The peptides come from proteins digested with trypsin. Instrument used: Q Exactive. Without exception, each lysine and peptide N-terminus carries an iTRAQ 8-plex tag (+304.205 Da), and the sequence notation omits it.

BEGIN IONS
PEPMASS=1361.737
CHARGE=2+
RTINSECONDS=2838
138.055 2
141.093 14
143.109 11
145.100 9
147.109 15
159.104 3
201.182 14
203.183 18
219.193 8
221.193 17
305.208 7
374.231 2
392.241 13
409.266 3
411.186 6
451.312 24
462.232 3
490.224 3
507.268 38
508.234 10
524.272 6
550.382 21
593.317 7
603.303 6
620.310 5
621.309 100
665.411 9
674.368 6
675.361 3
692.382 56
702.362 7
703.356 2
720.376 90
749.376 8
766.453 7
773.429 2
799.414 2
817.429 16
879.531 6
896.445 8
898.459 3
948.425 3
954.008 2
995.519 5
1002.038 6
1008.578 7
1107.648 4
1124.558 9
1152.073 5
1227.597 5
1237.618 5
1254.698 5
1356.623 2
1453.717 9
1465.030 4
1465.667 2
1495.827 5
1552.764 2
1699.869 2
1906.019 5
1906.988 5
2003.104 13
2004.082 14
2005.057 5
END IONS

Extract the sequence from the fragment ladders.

Precursor: m/z 1361.737; charge: 2+; neutral mass: 2721.459 Da.

y ions read from the C-terminal end; the starting point is water plus a proton (19.018):
y1 451.312: +432.294 = K(+304.21)
y2 550.382: +99.070 = V
y3 665.411: +115.029 = D
y4 766.453: +101.042 = T
y5 879.531: +113.078 = L/I
y6 1008.578: +129.047 = E
y7 1107.648: +99.070 = V
y8 1254.698: +147.050 = F
y ion 1906.019: +651.321 = a gap, not read here
Delta mass, final y ion to intact peptide (MH+): 816.45 = a gap, not read here

The b ions, taken from the N-terminus, build up from a proton (1.007):
b1 392.241: +391.234 = S with the terminal +304.21
b2 507.268: +115.027 = D
b3 621.309: +114.041 = N
b4 720.376: +99.067 = V
b5 817.429: +97.053 = P
b ion 1227.597: +410.168 = a gap, not read here

From b 1227.597, y 1254.698 and the neutral mass: 241.18 = a gap, not read here

That gives SDNVP(410.168 Da)(241.18 Da)FVELTDVK; these steps do not settle the rest. L = Leu or Ile.

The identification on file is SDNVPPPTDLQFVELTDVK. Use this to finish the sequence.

PPTD accounts for the 410.168 gap (calc. 410.180).
LQ accounts for the 241.18 gap (calc. 241.143).
Its calculated mass is 2721.469 Da, and the precursor gives 2721.459.

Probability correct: 99%
Peak annotations: 305.208 [cleaved tag], 392.241 [b1], 411.186 [internal PPTD], 451.312 [y1], 507.268 [b2], 508.234 [internal PPPTD], 550.382 [y2], 593.317 [a3], 603.303 [b3-H2O], 621.309 [b3], 665.411 [y3], 692.382 [a4], 702.362 [b4-H2O], 703.356 [b4-NH3], 720.376 [b4], 766.453 [y4], 799.414 [b5-H2O], 817.429 [b5], 879.531 [y5], 1002.038 [y15²⁺], 1008.578 [y6], 1107.648 [y7], 1227.597 [b9], 1254.698 [y8], 1906.019 [y14], 2003.104 [y15]